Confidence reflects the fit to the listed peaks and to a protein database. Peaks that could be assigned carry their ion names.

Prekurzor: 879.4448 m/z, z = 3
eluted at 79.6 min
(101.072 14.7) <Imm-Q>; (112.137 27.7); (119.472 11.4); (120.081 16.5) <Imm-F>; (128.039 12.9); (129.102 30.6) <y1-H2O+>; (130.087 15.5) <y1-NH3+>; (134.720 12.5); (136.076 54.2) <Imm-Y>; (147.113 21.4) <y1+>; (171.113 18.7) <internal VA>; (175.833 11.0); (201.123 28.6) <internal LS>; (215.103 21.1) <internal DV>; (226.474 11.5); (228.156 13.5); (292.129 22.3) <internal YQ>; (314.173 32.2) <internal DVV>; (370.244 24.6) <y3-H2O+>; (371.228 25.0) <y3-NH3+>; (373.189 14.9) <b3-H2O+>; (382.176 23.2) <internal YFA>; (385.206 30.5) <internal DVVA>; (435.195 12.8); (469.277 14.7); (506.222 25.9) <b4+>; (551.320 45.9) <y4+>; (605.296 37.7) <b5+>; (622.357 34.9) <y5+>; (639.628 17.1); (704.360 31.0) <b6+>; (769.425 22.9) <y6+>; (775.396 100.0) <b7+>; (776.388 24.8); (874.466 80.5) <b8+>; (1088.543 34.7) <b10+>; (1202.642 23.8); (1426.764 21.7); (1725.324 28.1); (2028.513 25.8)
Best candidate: DKFDVVAVVDLSTDAEYFAYQLK
Conf.: strong
Next best: n/a
Modifications: none
Precursor error: +2.6 ppm
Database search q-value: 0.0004
Protein match: Glyceraldehyde-3-phosphate dehydrogenase (gap, S5ZNU1)
Location: 48-70
Stretches of unproven order: D1-D4, V9-D10, L11-Y17, Y20-L22

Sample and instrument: The sample was digested using trypsin. Recorded on Q Exactive.